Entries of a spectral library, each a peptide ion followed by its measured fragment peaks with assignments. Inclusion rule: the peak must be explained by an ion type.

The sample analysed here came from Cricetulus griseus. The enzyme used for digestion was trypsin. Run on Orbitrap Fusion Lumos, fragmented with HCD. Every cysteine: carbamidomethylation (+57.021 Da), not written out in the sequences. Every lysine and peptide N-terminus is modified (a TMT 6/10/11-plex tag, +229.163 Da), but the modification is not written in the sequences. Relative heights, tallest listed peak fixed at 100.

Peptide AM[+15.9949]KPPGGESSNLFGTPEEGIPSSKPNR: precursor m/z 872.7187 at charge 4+
120.081 11 F immonium
175.119 13 y1
199.108 9 internal TP
227.103 14 internal PE
230.170 53 tag ion
273.213 9 a1
301.207 8 b1
356.146 9 internal PEE
386.215 13 y3
403.254 7 b3++
413.167 14 internal PEEG
507.799 38 y7++
592.851 10 y9++
621.850 8 b8++
629.383 8 internal PSSK
657.373 7 y10++
741.503 11 b3-CH4SO
765.904 47 b11++
770.421 26 y12++
805.501 6 b3
822.446 24 b12++
849.458 6 y14++
856.718 17 parent-CH4SO++++
856.969 29 parent-CH4SO++++ M+1
857.219 22 parent-CH4SO++++ M+2
895.980 11 b13++
917.538 8 y6
922.991 8 y15++
924.492 7 b14++
975.014 8 b15++
997.565 22 y7-NH3
1014.590 100 y7
1184.696 21 y9
1313.737 11 y10
1442.783 6 y11
1539.834 42 y12
1697.903 10 y14
Certainty: firm